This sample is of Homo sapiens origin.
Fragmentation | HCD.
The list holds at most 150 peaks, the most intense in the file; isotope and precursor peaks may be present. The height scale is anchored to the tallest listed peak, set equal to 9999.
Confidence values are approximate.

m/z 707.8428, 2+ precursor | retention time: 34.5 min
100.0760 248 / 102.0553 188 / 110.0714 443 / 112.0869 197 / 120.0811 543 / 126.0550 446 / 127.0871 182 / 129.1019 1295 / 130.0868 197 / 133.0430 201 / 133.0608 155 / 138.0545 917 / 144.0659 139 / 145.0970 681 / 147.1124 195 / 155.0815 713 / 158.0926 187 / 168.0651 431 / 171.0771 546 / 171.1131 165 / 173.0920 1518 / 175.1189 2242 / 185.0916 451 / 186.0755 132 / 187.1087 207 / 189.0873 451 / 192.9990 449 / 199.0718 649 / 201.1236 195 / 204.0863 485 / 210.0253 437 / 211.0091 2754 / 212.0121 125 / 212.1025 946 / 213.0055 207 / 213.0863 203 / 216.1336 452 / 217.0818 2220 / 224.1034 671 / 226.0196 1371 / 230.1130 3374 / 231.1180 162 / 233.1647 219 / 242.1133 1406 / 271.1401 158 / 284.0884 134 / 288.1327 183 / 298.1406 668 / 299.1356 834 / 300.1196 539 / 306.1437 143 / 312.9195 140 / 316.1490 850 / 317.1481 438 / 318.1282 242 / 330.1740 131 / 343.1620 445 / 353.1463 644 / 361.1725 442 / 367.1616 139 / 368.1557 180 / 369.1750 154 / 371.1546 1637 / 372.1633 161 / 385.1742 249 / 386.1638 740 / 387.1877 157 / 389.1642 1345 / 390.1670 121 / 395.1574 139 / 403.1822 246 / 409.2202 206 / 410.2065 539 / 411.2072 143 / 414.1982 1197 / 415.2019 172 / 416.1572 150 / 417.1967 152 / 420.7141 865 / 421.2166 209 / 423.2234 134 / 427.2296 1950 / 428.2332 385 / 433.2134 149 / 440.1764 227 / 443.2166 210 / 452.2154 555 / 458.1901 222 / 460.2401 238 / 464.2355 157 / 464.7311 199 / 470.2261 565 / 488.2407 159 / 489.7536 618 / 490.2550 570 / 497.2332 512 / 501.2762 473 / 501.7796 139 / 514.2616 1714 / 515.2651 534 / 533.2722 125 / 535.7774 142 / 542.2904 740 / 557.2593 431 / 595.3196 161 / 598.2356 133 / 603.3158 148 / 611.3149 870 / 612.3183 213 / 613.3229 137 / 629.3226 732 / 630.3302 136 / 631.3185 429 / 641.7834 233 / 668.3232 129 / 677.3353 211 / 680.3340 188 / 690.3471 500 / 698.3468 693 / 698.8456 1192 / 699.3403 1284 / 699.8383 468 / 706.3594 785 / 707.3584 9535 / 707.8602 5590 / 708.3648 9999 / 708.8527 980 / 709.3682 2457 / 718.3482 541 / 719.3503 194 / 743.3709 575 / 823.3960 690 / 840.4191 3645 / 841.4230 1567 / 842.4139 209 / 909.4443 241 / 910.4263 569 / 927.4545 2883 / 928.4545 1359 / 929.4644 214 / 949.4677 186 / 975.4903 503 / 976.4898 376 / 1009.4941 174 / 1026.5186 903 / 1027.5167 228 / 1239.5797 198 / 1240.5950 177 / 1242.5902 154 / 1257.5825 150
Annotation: y1 133.0608; y2 230.1130; y3 317.1481; y4 414.1982; y5 542.2904; y6 629.3226; y7 743.3709; y8 840.4191; y8 2+ 420.7141; y9 927.4545; y9 2+ 464.2355; y10 1026.5186; y12 1242.5902; b2 173.0920; b4 389.1642; b5 488.2407; y2-H2O 212.1025; y2-NH3 213.0863; y3-H2O 299.1356; y3-NH3 300.1196; y6-H2O 611.3149; y8-NH3 823.3960; y9-H2O 909.4443; y9-NH3 910.4263; y10-NH3 1009.4941; b2-H2O 155.0815; b3-H2O 242.1133; b4-H2O 371.1546; b5-H2O 470.2261; b6-H2O 557.2593; a2 145.0970; a4 361.1725; a5 460.2401; prec-H2O 2+ 698.8456; prec-NH3 2+ 699.3403; int. TS-H2O 171.0771; int. SP 185.0916; int. VS 187.1087; int. TS 189.0873; int. SE-H2O 199.0718; int. SK 216.1336; int. SE 217.0818; int. SEV-H2O 298.1406; int. SEV 316.1490; int. TSE 318.1282; int. NSK 330.1740; int. SPNS 386.1638; int. SEVS 403.1822; int. TSEV 417.1967; int. PNSK 427.2296; immonium E 102.0553; y2 M+1 231.1180; b4 M+1 390.1670; y4 M+1 415.2019; y8 2+ M+1 421.2166; int. PNSK M+1 428.2332; y6-H2O M+1 612.3183; y6-H2O M+2 613.3229; y6 M+1 630.3302; prec-NH3 2+ M+1 699.8383; y8 M+1 841.4230; y9 M+1 928.4545; y9 M+2 929.4644; y10 M+1 1027.5167
Proposed peptide: ATSEVSPNSKPSPN
Chance of being right: 99%
Modifications: none
Matched intensity: 44%
Cleavages seen: 11 of 13
Source protein: Parathyroid hormone-related protein (PTHLH, P12272)
Location: 74-87
Protein's organism: Homo sapiens
Measured neutral mass: 1413.671 Da
Order not fixed by the main ion series: A1-T2, S3-E4